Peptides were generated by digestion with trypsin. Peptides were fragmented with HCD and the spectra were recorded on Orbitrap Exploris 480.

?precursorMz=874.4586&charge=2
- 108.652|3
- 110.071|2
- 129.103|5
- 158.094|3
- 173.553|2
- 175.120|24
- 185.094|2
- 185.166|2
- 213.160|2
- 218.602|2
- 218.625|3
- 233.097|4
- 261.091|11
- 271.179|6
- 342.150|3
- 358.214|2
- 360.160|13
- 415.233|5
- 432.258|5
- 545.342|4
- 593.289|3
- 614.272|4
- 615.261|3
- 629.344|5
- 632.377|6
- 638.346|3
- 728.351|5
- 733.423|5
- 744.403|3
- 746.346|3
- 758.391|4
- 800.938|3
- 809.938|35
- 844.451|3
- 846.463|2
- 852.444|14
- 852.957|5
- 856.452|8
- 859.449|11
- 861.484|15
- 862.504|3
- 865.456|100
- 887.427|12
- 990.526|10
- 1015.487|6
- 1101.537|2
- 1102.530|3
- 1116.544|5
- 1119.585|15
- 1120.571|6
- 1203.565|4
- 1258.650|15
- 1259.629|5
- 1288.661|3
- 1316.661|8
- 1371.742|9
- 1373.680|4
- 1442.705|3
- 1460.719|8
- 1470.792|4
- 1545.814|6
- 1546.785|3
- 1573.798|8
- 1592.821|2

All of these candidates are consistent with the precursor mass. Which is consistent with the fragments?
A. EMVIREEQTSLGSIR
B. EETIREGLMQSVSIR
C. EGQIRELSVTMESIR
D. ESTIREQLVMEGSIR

Option A. Counting the matched b and y ions gives 21 for A, 8 for B, 5 for C and 7 for D.

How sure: 99%
Ions assigned:
| m/z | ion |
|---|---|
| 158.09 | y1-NH3 |
| 175.12 | y1 |
| 185.17 | VI-CO internal |
| 213.16 | VI internal |
| 233.10 | a2 |
| 261.09 | b2 |
| 271.18 | y2-NH3 |
| 342.15 | b3-H2O |
| 358.21 | y3-NH3 |
| 360.16 | b3 |
| 415.23 | y4-NH3 |
| 432.26 | y4 |
| 545.34 | y5 |
| 593.29 | b10-H2O^2 |
| 629.34 | b5 |
| 632.38 | y6 |
| 638.35 | y11^2 |
| 733.42 | y7 |
| 758.39 | b6 |
| 800.94 | y14-H2O^2 |
| 809.94 | y14^2 |
| 844.45 | y8-NH3 |
| 861.48 | y8 |
| 865.46 | prec-H2O^2 |
| 887.43 | b7 |
| 990.53 | y9 |
| 1015.49 | b8 |
| 1116.54 | b9 |
| 1203.57 | b10 |
| 1258.65 | y11-NH3 |
| 1288.66 | a11 |
| 1316.66 | b11 |
| 1371.74 | y12-NH3 |
| 1373.68 | b12 |
| 1442.71 | b13-H2O |
| 1460.72 | b13 |
| 1470.79 | y13-NH3 |
| 1573.80 | b14 |